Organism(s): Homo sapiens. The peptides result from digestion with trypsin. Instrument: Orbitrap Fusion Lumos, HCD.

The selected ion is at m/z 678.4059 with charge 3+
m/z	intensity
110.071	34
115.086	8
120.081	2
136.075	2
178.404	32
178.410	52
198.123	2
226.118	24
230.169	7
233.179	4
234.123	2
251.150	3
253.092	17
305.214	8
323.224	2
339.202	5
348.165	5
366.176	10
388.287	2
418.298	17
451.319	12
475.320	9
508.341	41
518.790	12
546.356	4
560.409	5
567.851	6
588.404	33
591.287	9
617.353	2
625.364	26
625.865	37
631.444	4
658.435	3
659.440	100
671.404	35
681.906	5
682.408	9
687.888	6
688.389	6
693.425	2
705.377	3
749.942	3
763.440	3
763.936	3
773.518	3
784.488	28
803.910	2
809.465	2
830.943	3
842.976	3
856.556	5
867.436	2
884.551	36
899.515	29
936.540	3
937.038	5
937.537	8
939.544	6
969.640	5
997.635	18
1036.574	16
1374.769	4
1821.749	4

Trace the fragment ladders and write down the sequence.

Precursor m/z = 678.4059, charge = 3+, neutral mass = 2032.196 Da.

y series, reading in from the C-terminus, initial value water plus a proton (19.018):
y1 451.319: +432.301 = K(+304.21)
y2 508.341: +57.022 = G
y3 671.404: +163.063 = Y
y4 784.488: +113.084 = L/I
y5 899.515: +115.027 = D
y6 1036.574: +137.059 = H
y ion 1374.769: +338.195 = a gap (residues unknown)
Subtracting the last y ion from MH+: 658.43 = a gap (residues unknown)

b series, reading in from the N-terminus, initial value a proton (1.007):
b1 418.298: +417.291 = L/I with the terminal +304.21
b2 475.320: +57.022 = G
b3 588.404: +113.084 = L/I
b4 659.440: +71.036 = A
b6 884.551: +225.111 = tentatively P + Q, order unknown
b7 997.635: +113.084 = L/I

Putting the steps together: [TMTpro]-LGLA<225.111>LHDLYGK[TMTpro]. This is not a full sequence. Each L may be isoleucine.

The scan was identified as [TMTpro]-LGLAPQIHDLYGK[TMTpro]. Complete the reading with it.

225.111 Da is PQ, whose residues add up to 225.111.
Its calculated mass is 2032.197 Da, and the precursor gives 2032.196.

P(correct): 99%
Labelled peaks:
659.440 → b4+
508.341 → y2+
625.865 → b9++ 13C
884.551 → b6+
671.404 → y3+
110.071 → imm(H)
588.404 → b3+
899.515 → y5+
784.488 → y4+
625.364 → b9++
226.118 → internal PQ
997.635 → b7+
253.092 → internal HD
418.298 → b1+
1036.574 → y6+
451.319 → y1+
518.790 → y6++
366.176 → internal IHD
591.287 → internal PQIHD
475.320 → b2+
305.214 → tag ion
688.389 → y9++ 13C
567.851 → b8++
687.888 → y9++
969.640 → a7+
560.409 → a3+
856.556 → a6+
339.202 → internal PQI
681.906 → b10++
1374.769 → y9+
631.444 → a4+
763.936 → b11++ 13C
763.440 → b11++
251.150 → internal IH
136.075 → imm(Y)
198.123 → internal PQ-CO